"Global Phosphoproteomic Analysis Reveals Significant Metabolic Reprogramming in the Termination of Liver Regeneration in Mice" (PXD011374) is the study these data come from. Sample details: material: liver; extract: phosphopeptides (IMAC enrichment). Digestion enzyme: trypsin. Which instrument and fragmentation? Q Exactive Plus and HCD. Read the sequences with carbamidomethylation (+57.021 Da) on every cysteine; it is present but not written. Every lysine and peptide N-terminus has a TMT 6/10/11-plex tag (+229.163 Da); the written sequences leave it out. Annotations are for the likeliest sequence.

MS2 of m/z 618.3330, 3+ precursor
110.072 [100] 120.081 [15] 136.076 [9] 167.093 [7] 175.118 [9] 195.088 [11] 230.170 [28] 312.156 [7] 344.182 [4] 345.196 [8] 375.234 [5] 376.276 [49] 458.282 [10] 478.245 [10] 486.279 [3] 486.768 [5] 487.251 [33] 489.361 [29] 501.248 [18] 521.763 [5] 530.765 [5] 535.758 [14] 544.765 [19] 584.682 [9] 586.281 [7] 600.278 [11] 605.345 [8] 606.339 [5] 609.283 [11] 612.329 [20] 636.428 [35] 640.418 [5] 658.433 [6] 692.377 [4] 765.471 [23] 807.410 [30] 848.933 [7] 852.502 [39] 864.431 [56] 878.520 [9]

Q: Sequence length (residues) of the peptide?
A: Its length is 12 residues.

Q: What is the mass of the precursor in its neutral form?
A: The calculation (m/z − 1.00728) × 3 returns 1851.977 Da.

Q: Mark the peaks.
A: {"immonium H": 110.072, "immonium F": 120.081, "internal-GH-CO": 167.093, "internal-GH": 195.088, "tag ion": 230.170, "b1": 345.196, "y1": 376.276, "b2": 458.282, "y6-H2O²⁺": 486.279, "y6-NH3²⁺": 486.768, "y2": 489.361, "b7²⁺": 501.248, "b8-H2O²⁺": 535.758, "b8²⁺": 544.765, "b9-H2O²⁺": 600.278, "b3": 605.345, "b9²⁺": 609.283, "p-H2O³⁺": 612.329, "y3": 636.428, "b4": 692.377, "y4": 765.471, "b5": 807.410, "y5": 852.502, "b6": 864.431}

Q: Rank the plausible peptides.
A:
* DLFSDGHSEFLK (prob. 0.99)